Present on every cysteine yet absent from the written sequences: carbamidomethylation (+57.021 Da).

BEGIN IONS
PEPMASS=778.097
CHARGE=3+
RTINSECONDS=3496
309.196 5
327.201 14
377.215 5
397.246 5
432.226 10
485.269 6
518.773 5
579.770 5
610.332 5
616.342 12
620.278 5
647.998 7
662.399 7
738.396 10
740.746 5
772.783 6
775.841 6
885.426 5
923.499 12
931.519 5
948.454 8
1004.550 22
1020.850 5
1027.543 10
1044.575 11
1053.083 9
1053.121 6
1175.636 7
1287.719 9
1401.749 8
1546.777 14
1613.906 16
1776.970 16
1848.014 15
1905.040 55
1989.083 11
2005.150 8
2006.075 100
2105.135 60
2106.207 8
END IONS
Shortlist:
#1 NLVTGAYLVNITDEAGKVVLN(+0.98)K (prob. 70%)
#2 NLVTGAYLVN(+0.98)ITDEAGKVVLNK (prob. 10%)
Positional isomers that this scan does not fully resolve.
Precursor neutral mass: 2331.269 Da
What each peak is, taking the likeliest candidate: 309.196 = b3-H2O, 327.201 = b3, 485.269 = b5, 931.519 = b9, 1027.543 = b10-H2O, 1044.575 = y20-NH3++, 1053.083 = y20++, 1287.719 = y12, 1401.749 = y13, 1613.906 = y15, 1776.970 = y16, 1848.014 = y17, 1905.040 = y18, 1989.083 = y19-NH3, 2006.075 = y19, 2105.135 = y20

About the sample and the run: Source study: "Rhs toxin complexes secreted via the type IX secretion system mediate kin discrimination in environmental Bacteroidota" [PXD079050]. In terms of species, the sample is from Chryseobacterium nematophagum. Sample details: material: culture supernatant (secreted proteins); genotype: wild type; time: overnight culture; extract: TCA precipitation. Proteins were cut into peptides with trypsin. Instrument = timsTOF HT.